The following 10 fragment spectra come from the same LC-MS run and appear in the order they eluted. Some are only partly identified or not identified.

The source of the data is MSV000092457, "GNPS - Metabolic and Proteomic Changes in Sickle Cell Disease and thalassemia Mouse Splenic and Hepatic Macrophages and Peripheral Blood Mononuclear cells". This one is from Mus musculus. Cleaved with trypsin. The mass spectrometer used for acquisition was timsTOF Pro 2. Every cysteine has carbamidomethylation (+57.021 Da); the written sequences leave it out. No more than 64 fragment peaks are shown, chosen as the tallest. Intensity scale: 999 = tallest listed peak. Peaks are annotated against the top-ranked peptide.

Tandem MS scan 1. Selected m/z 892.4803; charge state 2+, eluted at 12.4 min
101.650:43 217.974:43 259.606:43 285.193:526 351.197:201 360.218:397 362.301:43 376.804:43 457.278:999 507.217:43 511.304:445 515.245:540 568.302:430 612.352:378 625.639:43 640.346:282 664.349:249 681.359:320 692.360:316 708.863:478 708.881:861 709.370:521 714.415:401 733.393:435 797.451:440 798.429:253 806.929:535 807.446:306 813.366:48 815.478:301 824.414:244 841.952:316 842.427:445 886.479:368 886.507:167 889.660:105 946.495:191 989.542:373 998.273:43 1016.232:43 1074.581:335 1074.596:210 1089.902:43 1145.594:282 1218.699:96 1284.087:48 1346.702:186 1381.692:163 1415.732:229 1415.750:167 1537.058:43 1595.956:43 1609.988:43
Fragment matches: nothing assigned
Top candidate: unidentified

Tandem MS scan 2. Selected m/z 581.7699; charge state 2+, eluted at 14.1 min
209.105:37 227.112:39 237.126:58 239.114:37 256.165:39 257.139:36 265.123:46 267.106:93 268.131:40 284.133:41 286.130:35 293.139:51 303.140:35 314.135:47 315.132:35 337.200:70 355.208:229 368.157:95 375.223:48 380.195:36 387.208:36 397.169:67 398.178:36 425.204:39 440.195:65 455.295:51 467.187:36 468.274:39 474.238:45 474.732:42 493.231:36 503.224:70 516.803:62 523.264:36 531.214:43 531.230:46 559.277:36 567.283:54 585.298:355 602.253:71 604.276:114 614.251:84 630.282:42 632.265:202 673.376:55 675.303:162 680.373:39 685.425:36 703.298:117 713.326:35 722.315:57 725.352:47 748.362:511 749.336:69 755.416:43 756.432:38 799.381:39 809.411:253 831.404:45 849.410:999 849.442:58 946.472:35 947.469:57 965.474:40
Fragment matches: nothing assigned
Top candidate: unknown

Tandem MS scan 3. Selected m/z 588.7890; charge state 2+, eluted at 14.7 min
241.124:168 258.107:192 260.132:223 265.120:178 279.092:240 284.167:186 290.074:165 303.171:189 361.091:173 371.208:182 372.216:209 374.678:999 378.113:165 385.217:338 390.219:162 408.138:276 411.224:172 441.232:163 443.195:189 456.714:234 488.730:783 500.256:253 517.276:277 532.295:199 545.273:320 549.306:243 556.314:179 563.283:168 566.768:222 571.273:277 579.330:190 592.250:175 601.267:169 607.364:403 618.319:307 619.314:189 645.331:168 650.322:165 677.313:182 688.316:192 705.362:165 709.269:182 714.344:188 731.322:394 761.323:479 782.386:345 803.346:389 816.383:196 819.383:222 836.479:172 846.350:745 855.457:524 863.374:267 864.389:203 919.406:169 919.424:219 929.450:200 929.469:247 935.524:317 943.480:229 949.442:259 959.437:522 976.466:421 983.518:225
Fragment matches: y6^2+ at 374.678, y8^2+ at 488.730, b8 at 846.350, y8-17 at 959.437, y8 at 976.466, y6-17 at 731.322, y9^2+ at 545.273, y4 at 517.276, y7 at 863.374, y4-17 at 500.256, y3-17 at 371.208, y5 at 677.313, b4-18 at 411.224
Top candidate: SLLDACEGRR
Conf.: 95%
PTMs: only the fixed ones
Molecular formula: C46H81N17O17S
Error: -7.0 ppm
Intensity explained: 32%
Protein match: Spectrin beta chain, non-erythrocytic 1 (Sptbn1, Q62261)
Protein's organism: Mus musculus

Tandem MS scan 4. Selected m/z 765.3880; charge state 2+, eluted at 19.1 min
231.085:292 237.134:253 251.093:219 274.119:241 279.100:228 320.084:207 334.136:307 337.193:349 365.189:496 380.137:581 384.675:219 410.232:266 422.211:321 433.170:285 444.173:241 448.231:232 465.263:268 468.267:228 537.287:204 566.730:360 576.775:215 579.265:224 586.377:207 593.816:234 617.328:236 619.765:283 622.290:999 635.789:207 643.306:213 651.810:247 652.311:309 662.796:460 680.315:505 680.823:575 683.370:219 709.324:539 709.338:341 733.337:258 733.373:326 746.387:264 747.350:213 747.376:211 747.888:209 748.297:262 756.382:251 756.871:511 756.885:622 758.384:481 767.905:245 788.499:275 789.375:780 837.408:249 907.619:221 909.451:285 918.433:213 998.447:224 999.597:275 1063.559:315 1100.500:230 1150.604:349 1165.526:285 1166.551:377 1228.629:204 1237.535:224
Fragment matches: nothing assigned
Top candidate: not identified

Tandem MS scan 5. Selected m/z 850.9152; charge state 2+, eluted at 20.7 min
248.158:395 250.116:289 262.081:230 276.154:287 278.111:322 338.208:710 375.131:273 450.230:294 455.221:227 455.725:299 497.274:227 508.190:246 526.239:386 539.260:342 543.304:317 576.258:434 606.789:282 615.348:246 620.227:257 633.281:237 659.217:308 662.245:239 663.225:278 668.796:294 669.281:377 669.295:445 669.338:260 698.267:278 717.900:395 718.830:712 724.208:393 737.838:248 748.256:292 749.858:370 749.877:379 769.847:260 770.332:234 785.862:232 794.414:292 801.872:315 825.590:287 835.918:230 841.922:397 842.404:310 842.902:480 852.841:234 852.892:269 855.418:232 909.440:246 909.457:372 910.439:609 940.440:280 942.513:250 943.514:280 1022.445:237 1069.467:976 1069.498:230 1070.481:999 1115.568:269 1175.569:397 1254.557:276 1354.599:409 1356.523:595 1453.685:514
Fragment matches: nothing assigned
Top candidate: unassigned

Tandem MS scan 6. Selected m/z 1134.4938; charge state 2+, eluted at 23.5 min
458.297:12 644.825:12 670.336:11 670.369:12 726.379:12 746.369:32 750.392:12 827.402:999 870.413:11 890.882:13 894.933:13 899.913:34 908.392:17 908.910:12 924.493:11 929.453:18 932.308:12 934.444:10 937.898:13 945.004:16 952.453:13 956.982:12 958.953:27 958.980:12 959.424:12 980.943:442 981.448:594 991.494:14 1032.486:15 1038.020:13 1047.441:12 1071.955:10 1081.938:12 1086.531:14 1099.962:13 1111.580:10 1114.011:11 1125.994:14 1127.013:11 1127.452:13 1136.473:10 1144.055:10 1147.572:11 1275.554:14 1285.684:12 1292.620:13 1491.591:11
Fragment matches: nothing assigned
Top candidate: no peptide assigned

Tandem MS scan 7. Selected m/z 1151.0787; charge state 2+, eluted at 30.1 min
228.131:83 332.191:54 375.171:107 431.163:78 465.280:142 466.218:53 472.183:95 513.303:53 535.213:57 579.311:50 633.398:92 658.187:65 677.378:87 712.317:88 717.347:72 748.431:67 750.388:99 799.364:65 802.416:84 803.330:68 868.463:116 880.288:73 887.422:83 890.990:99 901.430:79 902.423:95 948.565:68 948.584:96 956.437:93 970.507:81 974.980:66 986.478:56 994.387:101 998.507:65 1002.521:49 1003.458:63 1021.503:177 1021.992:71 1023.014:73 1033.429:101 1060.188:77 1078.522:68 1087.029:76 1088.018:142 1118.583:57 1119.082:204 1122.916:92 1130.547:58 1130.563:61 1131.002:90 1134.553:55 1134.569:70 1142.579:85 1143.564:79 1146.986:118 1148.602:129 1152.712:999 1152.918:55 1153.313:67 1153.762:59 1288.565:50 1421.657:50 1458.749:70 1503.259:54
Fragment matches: b14^2+ at 750.388, precursor-17^2+ at 1142.579, y7 at 802.416, b9 at 998.507, y9 at 1002.521
Top candidate: [Acetyl]-STARTENPVIMGLSSQNGQLR
Conf.: 45%

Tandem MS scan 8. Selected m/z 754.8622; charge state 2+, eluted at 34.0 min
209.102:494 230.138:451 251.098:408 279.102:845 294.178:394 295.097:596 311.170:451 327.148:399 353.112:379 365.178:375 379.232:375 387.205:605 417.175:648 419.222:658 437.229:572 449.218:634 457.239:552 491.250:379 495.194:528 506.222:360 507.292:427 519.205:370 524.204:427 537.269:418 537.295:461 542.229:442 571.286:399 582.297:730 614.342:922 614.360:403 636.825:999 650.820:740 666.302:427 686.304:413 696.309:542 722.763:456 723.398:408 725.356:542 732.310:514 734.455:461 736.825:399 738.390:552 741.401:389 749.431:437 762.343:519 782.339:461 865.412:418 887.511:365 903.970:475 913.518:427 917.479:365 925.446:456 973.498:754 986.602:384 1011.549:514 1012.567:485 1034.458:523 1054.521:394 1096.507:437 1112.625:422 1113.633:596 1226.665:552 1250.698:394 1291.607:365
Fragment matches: nothing assigned
Top candidate: no confident match

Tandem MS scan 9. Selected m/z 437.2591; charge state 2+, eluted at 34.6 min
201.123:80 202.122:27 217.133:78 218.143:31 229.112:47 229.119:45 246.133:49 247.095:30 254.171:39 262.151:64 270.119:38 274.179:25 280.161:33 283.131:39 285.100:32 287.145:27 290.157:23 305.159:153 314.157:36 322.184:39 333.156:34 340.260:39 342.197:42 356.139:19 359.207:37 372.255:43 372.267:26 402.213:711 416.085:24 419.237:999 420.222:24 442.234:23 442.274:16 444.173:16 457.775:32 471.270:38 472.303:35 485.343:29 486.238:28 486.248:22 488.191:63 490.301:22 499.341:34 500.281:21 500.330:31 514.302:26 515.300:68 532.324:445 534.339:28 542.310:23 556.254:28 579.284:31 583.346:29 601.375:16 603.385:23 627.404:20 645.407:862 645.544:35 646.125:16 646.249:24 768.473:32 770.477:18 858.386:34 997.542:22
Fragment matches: y3 at 419.237, y5 at 645.407, y3-17 at 402.213, y4 at 532.324, y2-17 at 305.159, a2 at 201.123, y4-17 at 515.300, b2 at 229.119, b3 at 342.197, IIL internal at 340.260, y2 at 322.184, b5-18 at 534.339
Top candidate: DIILPFR
Conf.: 65%

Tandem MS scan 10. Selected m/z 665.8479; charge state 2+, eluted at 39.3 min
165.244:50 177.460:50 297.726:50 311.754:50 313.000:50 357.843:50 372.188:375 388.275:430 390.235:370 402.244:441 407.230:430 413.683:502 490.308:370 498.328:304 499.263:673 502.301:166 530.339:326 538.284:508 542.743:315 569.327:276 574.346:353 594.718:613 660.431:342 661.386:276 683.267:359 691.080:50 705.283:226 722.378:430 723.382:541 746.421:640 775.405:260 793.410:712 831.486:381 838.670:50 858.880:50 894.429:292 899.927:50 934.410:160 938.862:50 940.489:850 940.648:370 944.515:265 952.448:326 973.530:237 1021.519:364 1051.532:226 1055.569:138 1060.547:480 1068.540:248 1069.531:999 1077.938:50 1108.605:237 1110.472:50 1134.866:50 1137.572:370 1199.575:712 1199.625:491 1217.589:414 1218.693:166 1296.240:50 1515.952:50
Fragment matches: nothing assigned
Top candidate: no reliable match